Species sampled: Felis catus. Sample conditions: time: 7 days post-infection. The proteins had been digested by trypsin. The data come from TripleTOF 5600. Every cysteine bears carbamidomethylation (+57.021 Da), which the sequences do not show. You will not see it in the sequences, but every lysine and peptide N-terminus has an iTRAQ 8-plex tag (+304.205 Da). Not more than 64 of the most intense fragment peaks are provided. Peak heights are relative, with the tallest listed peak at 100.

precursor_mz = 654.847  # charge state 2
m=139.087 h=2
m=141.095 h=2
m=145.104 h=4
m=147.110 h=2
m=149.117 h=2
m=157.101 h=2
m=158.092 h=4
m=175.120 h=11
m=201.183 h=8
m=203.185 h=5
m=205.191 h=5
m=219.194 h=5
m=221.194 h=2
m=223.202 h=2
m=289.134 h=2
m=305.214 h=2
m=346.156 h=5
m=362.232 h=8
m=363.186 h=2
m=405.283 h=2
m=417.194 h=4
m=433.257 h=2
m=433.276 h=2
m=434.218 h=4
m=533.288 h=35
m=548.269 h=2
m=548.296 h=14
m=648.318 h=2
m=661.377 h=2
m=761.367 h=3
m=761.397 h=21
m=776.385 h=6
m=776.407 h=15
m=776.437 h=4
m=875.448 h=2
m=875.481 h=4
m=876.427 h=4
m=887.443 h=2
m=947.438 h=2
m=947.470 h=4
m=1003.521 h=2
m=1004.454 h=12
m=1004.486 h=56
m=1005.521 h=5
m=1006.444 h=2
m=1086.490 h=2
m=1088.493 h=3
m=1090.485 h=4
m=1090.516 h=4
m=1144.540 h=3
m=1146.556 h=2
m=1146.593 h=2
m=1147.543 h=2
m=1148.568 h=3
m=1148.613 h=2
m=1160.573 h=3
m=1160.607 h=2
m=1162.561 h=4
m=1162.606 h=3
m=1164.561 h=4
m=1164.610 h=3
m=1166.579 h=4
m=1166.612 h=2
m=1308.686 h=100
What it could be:
1. GADLDVAGMR (very strong)
Modified residues: only the fixed ones
Calculated mass: 1307.6810 Da
Intensity explained: 57%
Bonds covered: 9 of 9
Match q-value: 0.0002
Neutral mass: 1307.679 Da
Stretches of unproven order: none
Ions assigned: 175.120 is y1 +R, 363.186 is y3 +GM, 434.218 is y4 +A, 533.288 is y5 +V, 648.318 is y6 +D, 761.397 is y7 +L, 876.427 is y8 +D, 947.470 is y9 +A, 362.232 is b1 +G, 433.276 is b2 +A, 548.296 is b3 +D, 661.377 is b4 +L, 776.407 is b5 +D, 875.481 is b6 +V, 1003.521 is b8 +AG, 158.092 is y1-17, 289.134 is y2-17, 346.156 is y3-17, 417.194 is y4-17, 405.283 is a2, 1308.686 is prec, 305.214 is intact tag